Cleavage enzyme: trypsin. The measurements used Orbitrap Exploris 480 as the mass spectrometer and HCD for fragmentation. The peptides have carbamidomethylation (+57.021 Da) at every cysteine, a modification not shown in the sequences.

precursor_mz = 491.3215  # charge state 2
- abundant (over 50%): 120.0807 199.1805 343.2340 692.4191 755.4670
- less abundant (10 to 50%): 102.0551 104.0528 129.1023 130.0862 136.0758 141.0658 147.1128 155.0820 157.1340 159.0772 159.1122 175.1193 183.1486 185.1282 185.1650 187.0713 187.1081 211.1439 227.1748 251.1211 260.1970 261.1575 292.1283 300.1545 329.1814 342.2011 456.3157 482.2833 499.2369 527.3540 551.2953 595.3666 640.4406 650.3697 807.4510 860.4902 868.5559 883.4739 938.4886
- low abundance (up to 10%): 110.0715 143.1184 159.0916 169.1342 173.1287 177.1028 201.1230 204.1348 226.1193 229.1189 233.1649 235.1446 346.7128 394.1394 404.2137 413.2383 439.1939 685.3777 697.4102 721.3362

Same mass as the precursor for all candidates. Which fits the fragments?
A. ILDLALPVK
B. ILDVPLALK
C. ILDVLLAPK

Candidate A. Count of matched b and y ions: 9 for A, 7 for B and 6 for C.

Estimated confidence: 99%
Assignments: 129.1023 -> y1-18, 130.0862 -> y1-17, 147.1128 -> y1, 199.1805 -> a2, 227.1748 -> b2, 300.1545 -> internal DLA, 342.2011 -> b3, 343.2340 -> y3, 413.2383 -> internal LDLA, 456.3157 -> y4, 527.3540 -> y5, 640.4406 -> y6, 755.4670 -> y7, 868.5559 -> y8